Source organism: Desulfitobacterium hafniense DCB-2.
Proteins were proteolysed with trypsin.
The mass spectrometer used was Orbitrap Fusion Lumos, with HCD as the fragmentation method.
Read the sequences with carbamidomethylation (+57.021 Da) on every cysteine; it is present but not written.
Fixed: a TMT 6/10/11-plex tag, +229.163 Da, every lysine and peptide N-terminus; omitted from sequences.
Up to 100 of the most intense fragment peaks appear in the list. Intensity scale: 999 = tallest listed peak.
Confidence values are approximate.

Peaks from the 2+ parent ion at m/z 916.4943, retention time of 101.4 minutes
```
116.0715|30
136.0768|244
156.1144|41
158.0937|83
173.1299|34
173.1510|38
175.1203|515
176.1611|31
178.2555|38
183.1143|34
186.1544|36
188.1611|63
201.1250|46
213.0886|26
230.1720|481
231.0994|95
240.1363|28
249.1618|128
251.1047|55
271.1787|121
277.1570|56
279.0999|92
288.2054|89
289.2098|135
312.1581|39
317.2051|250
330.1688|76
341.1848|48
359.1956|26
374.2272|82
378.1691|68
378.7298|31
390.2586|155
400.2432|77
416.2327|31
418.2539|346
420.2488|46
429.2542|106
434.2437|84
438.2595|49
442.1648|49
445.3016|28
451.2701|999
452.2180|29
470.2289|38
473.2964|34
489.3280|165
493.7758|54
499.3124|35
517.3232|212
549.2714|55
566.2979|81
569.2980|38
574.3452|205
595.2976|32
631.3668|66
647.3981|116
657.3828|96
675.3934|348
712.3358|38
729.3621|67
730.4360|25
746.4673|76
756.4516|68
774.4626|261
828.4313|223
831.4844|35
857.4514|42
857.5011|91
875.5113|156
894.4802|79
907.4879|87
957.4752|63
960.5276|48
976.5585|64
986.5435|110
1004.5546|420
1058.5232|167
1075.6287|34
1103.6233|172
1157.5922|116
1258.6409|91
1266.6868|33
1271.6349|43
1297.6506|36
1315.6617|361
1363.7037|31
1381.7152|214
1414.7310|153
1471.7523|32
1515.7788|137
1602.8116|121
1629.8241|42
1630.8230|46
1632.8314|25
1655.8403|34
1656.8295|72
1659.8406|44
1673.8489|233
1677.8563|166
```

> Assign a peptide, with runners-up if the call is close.
1. STVGTVTEVYDYLR | near certain

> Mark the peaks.
175.1203  y1
288.2054  y2
451.2701  y3
566.2979  y4
729.3621  y5
828.4313  y6
957.4752  y7
1058.5232  y8
1157.5922  y9
1258.6409  y10
1315.6617  y11
1414.7310  y12
1515.7788  y13
317.2051  b1
418.2539  b2
517.3232  b3
574.3452  b4
675.3934  b5
774.4626  b6
875.5113  b7
1004.5546  b8
1103.6233  b9
1266.6868  b10
1381.7152  b11
158.0937  y1-NH3
271.1787  y2-NH3
434.2437  y3-NH3
549.2714  y4-NH3
712.3358  y5-NH3
1297.6506  y11-H2O
400.2432  b2-H2O
499.3124  b3-H2O
657.3828  b5-H2O
756.4516  b6-H2O
857.5011  b7-H2O
986.5435  b8-H2O
1363.7037  b11-H2O
289.2098  a1
390.2586  a2
489.3280  a3
647.3981  a5
746.4673  a6
976.5585  a8
1075.6287  a9
907.4879  precursor-H2O 2+
173.1299  internal TV-CO
183.1143  internal TV-H2O
201.1250  internal TV
213.0886  internal TE-H2O
231.0994  internal TE
249.1618  internal YL-CO
251.1047  internal YD-CO
277.1570  internal YL
279.0999  internal YD
312.1581  internal VTE-H2O
330.1688  internal VTE
359.1956  internal TVGT
378.1691  internal VYD
442.1648  internal YDY
136.0768  imm(Y)
230.1720  whole tag